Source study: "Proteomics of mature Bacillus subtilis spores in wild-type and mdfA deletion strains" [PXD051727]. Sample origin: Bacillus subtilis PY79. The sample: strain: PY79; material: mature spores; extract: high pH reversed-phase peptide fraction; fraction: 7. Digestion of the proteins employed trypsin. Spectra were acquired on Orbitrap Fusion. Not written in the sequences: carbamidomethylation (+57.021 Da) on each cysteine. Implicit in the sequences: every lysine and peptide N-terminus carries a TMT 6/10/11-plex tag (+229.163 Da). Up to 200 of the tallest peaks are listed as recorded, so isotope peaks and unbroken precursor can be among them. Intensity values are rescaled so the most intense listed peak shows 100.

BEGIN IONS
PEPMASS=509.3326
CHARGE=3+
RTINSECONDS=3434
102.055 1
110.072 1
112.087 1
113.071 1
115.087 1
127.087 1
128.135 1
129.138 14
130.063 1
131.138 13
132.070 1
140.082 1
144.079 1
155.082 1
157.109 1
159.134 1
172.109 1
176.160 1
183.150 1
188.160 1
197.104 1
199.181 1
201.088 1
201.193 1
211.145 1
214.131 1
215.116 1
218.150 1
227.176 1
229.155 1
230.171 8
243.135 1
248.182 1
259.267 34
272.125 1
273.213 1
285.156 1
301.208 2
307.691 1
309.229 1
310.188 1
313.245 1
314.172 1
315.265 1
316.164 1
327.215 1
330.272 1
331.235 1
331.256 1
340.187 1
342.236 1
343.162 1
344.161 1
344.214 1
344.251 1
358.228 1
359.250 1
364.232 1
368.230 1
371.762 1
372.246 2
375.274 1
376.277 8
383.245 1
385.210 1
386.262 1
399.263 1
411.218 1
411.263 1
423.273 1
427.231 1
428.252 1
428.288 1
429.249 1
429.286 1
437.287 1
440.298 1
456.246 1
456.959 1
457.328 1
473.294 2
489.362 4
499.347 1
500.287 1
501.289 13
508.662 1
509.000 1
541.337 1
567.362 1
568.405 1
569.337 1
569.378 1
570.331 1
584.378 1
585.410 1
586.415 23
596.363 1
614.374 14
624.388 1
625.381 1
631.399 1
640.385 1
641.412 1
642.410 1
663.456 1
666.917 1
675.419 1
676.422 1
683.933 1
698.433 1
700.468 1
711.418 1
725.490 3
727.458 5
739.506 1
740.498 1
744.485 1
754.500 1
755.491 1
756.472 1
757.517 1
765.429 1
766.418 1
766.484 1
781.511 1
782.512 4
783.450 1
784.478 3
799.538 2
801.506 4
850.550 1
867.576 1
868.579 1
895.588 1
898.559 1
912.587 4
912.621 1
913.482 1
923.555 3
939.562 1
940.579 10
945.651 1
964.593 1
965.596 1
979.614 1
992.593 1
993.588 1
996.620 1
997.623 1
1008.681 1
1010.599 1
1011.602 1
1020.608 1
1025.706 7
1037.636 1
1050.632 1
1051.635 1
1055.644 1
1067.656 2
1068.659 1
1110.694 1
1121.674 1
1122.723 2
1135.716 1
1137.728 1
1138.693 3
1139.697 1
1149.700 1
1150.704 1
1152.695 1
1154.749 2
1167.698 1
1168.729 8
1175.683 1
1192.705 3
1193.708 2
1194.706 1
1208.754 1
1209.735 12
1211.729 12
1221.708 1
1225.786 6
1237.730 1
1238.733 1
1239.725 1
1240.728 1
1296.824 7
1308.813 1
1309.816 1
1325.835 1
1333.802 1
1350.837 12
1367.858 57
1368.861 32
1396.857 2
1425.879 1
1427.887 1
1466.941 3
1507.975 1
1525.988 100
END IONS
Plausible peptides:
#1 AAELLGRPLK	almost certain
Chemical formula: C64[13C]8H126N16[15N]2O17 | Calculated mass: 1524.9757 Da | Matched intensity: 52% | Backbone bonds with an ion: 9 of 9 | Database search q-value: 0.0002 | Source protein: Acetate kinase (ackA, P37877) | Protein's organism: Bacillus subtilis
Fragment annotation: 102.055 -> imm. E, 112.087 -> imm. R-NH3, 128.135 -> reporter, 129.138 -> reporter, 131.138 -> reporter, 230.171 -> whole tag, 273.213 -> a1, 301.208 -> b1, 314.172 -> internal AEL, 327.215 -> internal LGR, 344.251 -> a2, 359.250 -> y1-NH3, 371.762 -> y4(2+), 372.246 -> b2, 376.277 -> y1, 440.298 -> internal LLGR, 473.294 -> a3, 489.362 -> y2, 501.289 -> b3, 568.405 -> y3-H2O, 586.415 -> y3, 596.363 -> b4-H2O, 614.374 -> b4, 725.490 -> y4-NH3, 727.458 -> b5, 782.512 -> y5-NH3, 784.478 -> b6, 799.538 -> y5, 895.588 -> y6-NH3, 912.587 -> a7, 912.621 -> y6, 923.555 -> b7-NH3, 940.579 -> b7, 1008.681 -> y7-NH3, 1020.608 -> b8-NH3, 1025.706 -> y7, 1037.636 -> b8, 1137.728 -> y8-NH3, 1154.749 -> y8, 1208.754 -> y9-NH3, 1225.786 -> y9, 1525.988 -> parent